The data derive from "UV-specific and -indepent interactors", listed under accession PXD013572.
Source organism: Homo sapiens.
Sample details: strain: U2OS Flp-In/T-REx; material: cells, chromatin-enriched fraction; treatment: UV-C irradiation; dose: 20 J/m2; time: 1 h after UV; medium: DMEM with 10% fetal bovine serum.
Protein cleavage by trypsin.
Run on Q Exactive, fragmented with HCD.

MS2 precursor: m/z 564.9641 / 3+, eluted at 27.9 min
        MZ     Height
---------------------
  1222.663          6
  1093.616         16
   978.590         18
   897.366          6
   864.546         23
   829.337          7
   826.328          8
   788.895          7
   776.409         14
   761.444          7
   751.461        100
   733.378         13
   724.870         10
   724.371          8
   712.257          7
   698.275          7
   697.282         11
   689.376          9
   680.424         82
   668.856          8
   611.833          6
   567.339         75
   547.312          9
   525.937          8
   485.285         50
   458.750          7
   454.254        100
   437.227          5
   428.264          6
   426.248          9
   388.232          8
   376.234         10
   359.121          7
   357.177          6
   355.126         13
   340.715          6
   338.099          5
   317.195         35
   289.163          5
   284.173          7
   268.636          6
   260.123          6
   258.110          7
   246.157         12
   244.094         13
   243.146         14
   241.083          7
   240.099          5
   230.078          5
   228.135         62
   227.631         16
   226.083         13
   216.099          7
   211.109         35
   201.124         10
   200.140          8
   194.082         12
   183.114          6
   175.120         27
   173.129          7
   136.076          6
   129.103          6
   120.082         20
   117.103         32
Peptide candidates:
1) VQENEDNLALIHAAR | secure
Elemental formula: C71H117N23O25
Precursor mass error: +6.7 ppm
Taxon: Homo sapiens
Precursor neutral mass: 1691.870 Da
Residues whose order the peaks leave open: V1-Q2
Interpreted peaks: y1 175.120 | a2 200.140 | b2-NH3 211.109 | int(EN-CO) 216.099 | int(EN-H2O) 226.083 | y4(2+) 227.631 | b2 228.135 | int(DN) 230.078 | int(QE-H2O) 240.099 | int(EN) 244.094 | y2 246.157 | int(QE) 258.110 | y5(2+) 284.173 | y3 317.195 | y6(2+) 340.715 | b3 357.177 | int(NED) 359.121 | y7(2+) 376.234 | y4-NH3 437.227 | y4 454.254 | y10(2+) 547.312 | y5 567.339 | y11(2+) 611.833 | y12(2+) 668.856 | y6 680.424 | b6-H2O 697.282 | b13(2+) 724.371 | y13-NH3(2+) 724.870 | y13(2+) 733.378 | y7 751.461 | y14-NH3(2+) 788.895 | b7 829.337 | y8 864.546 | y9 978.590 | y10 1093.616 | y11 1222.663